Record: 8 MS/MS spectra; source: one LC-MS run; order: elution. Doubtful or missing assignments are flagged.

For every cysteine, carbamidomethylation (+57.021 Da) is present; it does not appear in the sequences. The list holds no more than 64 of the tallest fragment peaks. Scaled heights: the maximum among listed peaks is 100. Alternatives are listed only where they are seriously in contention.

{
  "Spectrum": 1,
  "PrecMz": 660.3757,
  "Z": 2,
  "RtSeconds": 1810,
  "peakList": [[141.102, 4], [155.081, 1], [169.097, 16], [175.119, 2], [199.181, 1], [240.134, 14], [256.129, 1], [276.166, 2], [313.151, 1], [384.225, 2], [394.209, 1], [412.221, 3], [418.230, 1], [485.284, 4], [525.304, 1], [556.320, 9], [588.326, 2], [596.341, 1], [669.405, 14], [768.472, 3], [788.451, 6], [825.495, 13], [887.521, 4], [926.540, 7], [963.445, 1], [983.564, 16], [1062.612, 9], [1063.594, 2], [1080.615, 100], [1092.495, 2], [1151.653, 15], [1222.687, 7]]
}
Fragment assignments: 175.119: y(1) +R, 485.284: y(5), 556.320: y(6) +A, 669.405: y(7) +I, 768.472: y(8) +V, 825.495: y(9) +G, 926.540: y(10) +T, 983.564: y(11) +G, 1080.615: y(12) +P, 1151.653: y(13) +A, 1222.687: y(14) +A, 169.097: b(2) +PA, 240.134: b(3) +A, 394.209: b(5) +PG, 1062.612: y(12)-H2O, 1063.594: y(12)-NH3, 141.102: a(2), 155.081: internal-PG, 256.129: internal-PGT, 313.151: internal-PGTG, 412.221: internal-PGTGV, 525.304: internal-PGTGVI
Peptide matches:
1. PAAPGTGVIAGGPVR, probability 99%
Modifications: none | Elemental formula: C58H98N18O17 | Monoisotopic mass: 1318.7357 Da | Mass error: +0.8 ppm | Taxon: Staphylococcus aureus

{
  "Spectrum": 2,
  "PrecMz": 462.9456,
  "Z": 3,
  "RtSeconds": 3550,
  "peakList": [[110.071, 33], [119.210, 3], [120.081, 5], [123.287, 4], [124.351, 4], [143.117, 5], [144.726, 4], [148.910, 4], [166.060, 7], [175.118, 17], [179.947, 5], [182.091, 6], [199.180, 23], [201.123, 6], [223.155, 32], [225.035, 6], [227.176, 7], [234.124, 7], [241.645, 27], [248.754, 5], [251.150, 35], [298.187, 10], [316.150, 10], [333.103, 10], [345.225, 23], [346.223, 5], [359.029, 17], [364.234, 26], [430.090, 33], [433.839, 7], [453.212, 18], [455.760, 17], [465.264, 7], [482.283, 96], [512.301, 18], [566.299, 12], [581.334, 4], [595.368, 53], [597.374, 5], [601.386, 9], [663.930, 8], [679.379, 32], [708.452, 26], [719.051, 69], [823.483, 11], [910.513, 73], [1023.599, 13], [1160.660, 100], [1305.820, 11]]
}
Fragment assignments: 175.118: y(1) +R, 345.225: y(2) +K(ac), 482.283: y(3) +H, 241.645: y(3)++, 595.368: y(4) +L, 298.187: y(4)++, 708.452: y(5) +I, 823.483: y(6) +D, 910.513: y(7) +S, 455.760: y(7)++, 1023.599: y(8) +L, 512.301: y(8)++, 1160.660: y(9) +H, 227.176: b(2) +LL, 364.234: b(3) +H, 679.379: b(6) +LSD, 346.223: b(3)-H2O, 199.180: a(2), 201.123: internal-LS, 223.155: internal-LH-CO, 251.150: internal-LH, 316.150: internal-LSD, 453.212: internal-HLSD, 110.071: Imm-H, 143.117: Imm-K(ac)
Peptide matches:
1. LLHLSDILHK(ac)R, probability 90%
Modifications: acetylation on K10 | Elemental formula: C63H107N19O16 | Monoisotopic mass: 1385.8143 Da | Mass error: +0.5 ppm | Taxon: Staphylococcus aureus

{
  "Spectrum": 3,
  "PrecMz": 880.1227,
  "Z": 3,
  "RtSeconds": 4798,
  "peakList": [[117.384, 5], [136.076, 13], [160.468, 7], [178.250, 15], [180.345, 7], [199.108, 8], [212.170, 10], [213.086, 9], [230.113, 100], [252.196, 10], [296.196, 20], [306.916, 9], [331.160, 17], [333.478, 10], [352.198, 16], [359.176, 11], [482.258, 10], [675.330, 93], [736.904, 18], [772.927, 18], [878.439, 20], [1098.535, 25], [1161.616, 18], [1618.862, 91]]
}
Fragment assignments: 230.113: y(2) +PN, 331.160: y(3) +T, 352.198: b(3) +LTH, 482.258: b(8)++, 1618.862: b(15), 213.086: y(2)-NH3, 736.904: b(13)-H2O++, 199.108: internal-PT, 136.076: Imm-Y
Peptide matches:
1. LTHLYPTHVVVETAGVGYEIQTPN, probability 60%

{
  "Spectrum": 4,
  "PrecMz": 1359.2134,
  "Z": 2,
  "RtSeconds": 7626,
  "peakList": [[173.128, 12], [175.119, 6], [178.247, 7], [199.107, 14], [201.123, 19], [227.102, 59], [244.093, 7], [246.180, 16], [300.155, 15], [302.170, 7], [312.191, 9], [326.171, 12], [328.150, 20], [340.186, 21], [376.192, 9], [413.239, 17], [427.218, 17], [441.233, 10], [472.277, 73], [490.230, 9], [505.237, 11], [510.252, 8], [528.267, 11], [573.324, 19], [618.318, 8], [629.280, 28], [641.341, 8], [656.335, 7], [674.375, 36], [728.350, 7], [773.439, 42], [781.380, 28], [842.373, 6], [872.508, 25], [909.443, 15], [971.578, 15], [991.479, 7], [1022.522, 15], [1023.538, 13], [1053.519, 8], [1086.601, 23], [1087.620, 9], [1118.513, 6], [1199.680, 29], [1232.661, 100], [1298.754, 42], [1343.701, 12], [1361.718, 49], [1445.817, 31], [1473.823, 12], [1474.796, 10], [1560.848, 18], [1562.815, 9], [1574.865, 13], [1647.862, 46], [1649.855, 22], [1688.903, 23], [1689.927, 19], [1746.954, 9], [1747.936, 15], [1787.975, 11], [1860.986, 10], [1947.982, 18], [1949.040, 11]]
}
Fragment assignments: 246.180: y(2) +VK, 472.277: y(4) +PE, 573.324: y(5) +T, 674.375: y(6) +T, 773.439: y(7) +V, 872.508: y(8) +V, 971.578: y(9) +V, 1086.601: y(10) +D, 1199.680: y(11) +L, 1298.754: y(12) +V, 1445.817: y(13) +F, 1574.865: y(14) +E, 1688.903: y(15) +N, 1787.975: y(16) +V, 201.123: b(2) +TV, 302.170: b(3) +T, 528.267: b(5) +PE, 641.341: b(6) +I, 510.252: b(5)-H2O, 173.128: a(2), 300.155: internal-TTP, 326.171: internal-PEV, 328.150: internal-TPE, 340.186: internal-PEI, 413.239: internal-DVVV, 427.218: internal-VTPE, 441.233: internal-TPEI, 490.230: internal-VNEF, 629.280: internal-PEISSD
Peptide matches:
1. TVTPEISSDVNEFVLDVVVTTPEVK, probability 99%
Modifications: none | Elemental formula: C121H197N27O43 | Monoisotopic mass: 2716.4059 Da | Mass error: +2.4 ppm

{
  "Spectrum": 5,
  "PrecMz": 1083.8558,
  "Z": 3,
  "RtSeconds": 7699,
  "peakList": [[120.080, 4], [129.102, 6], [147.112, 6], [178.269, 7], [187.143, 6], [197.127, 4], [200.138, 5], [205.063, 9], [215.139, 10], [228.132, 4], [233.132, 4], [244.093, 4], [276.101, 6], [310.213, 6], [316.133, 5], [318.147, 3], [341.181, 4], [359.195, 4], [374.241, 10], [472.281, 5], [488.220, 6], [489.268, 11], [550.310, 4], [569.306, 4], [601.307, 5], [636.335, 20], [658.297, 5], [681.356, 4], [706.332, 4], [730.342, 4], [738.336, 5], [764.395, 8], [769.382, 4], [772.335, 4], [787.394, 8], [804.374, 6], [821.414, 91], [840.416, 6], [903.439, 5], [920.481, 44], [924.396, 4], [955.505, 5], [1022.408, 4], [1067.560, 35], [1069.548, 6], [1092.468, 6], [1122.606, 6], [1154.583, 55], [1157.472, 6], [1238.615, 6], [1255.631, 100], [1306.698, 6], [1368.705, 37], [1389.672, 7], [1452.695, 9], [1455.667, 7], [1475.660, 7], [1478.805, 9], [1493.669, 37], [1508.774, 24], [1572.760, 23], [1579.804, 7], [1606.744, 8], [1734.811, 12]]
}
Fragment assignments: 147.112: y(1) +K, 374.241: y(3) +NL, 489.268: y(4) +D, 636.335: y(5) +F, 764.395: y(6) +Q, 821.414: y(7) +G, 920.481: y(8) +V, 1067.560: y(9) +F, 1154.583: y(10) +S, 1255.631: y(11) +T, 1368.705: y(12) +I, 1572.760: y(14) +GM(ox), 215.139: b(2) +LT, 472.281: b(5) +IGS, 1493.669: b(16), 1606.744: b(17) +L, 1734.811: b(19) +AG, 129.102: y(1)-H2O, 1238.615: y(11)-NH3, 1508.774: y(14)-CH4SO, 1579.804: y(15)-CH4SO, 197.127: b(2)-H2O, 310.213: b(3)-H2O, 1475.660: b(16)-H2O, 187.143: a(2), 200.138: internal-NL-CO, 205.063: internal-GM(ox), 228.132: internal-NL, 276.101: internal-AGM(ox), 318.147: internal-GM(ox)I, 359.195: internal-TIGS, 120.080: Imm-F
Peptide matches:
1. LTIGSPAM(diox)ATGGMGDTLAGM(ox)ITSFVGQFDNLK, probability 45%
2. LTIGSPAMATGGM(diox)GDTLAGM(ox)ITSFVGQFDNLK, probability 35%
These differ only in where the modification sits.

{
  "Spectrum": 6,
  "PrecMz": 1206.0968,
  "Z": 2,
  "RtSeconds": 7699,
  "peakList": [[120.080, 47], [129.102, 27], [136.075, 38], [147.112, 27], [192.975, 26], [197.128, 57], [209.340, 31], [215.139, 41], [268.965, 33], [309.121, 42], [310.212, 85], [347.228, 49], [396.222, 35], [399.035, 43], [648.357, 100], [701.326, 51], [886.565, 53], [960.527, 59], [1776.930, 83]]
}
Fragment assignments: 147.112: y(1) +K, 347.228: y(3) +LS, 648.357: y(6) +SDV, 960.527: y(9) +QAI, 215.139: b(2) +IT, 129.102: y(1)-H2O, 197.128: b(2)-H2O, 310.212: b(3)-H2O, 136.075: Imm-Y
Peptide matches:
1. ITIYADGSDESDAIQAISDVLSK, probability 60%

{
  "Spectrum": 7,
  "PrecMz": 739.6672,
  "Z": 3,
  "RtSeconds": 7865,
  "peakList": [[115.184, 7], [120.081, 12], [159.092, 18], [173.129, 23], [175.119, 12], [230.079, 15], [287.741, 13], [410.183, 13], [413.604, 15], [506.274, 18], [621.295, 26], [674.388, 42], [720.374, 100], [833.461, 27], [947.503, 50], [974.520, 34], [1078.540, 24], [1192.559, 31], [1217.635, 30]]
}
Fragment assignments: 175.119: y(1) +R, 506.274: y(3) +W(diox)L, 621.295: y(4) +D, 720.374: y(5) +V, 833.461: y(6) +L, 947.503: y(7) +N, 1078.540: y(8) +M, 1192.559: y(9) +N, 230.079: b(2) +DN, 120.081: Imm-F, 159.092: Imm-W
Peptide matches:
1. DNSEFFEGVNMNLVDW(diox)LR, probability 85%
Modifications: dioxidation on W16 | Elemental formula: C97H141N25O33S | Monoisotopic mass: 2215.9844 Da | Mass error: -2.1 ppm

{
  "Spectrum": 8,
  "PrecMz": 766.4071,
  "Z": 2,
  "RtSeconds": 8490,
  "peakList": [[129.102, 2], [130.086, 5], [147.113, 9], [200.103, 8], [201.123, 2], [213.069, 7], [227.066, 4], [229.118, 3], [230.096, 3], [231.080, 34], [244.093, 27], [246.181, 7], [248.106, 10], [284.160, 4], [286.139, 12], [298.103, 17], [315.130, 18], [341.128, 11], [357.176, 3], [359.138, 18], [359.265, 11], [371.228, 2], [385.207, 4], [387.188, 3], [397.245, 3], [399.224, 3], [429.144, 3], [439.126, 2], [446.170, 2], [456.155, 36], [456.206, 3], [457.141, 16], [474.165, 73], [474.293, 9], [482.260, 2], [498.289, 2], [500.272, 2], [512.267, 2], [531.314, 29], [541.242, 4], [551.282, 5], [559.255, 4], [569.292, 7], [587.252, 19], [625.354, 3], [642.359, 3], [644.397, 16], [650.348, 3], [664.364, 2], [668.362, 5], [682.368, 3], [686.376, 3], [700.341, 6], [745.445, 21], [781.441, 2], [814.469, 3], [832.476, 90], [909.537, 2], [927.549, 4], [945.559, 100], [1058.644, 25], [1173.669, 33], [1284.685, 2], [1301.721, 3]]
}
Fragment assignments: 147.113: y(1) +K, 246.181: y(2) +V, 359.265: y(3) +L, 474.293: y(4) +D, 531.314: y(5) +G, 644.397: y(6) +I, 745.445: y(7) +T, 832.476: y(8) +S, 945.559: y(9) +I, 1058.644: y(10) +I, 1173.669: y(11) +D, 1301.721: y(12) +Q, 231.080: b(2) +(fo)-MA, 359.138: b(3) +Q, 474.165: b(4) +D, 587.252: b(5) +I, 129.102: y(1)-H2O, 130.086: y(1)-NH3, 814.469: y(8)-H2O, 927.549: y(9)-H2O, 642.359: y(12)-H2O++, 213.069: b(2)-H2O, 341.128: b(3)-H2O, 456.155: b(4)-H2O, 457.141: b(4)-NH3, 446.170: a(4), 559.255: a(5), 200.103: internal-AQ, 201.123: internal-IS, 229.118: internal-DI, 244.093: internal-QD, 286.139: internal-IGD, 315.130: internal-AQD, 357.176: internal-QDI, 385.207: internal-GDLV, 387.188: internal-TIGD, 399.224: internal-IGDL
Peptide matches:
1. (fo)-MAQDIISTIGDLVK, probability 70%

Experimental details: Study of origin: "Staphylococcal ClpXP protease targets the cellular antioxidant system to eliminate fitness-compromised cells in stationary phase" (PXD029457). Species: Staphylococcus aureus. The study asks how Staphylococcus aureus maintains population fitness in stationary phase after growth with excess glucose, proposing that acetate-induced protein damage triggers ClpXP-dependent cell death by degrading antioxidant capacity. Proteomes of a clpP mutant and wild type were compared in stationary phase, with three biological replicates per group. 100 µg protein reduced (DTT), alkylated (iodoacetamide), trypsin digested, C18 cleaned; 500 ng on 50 cm PepMap C18 nanoLC, 155 min gradient; Orbitrap Fusion Lumos DDA, HCD, MS1 120k, MS2 30k. The protease here was trypsin. Instrument = Orbitrap Fusion Lumos.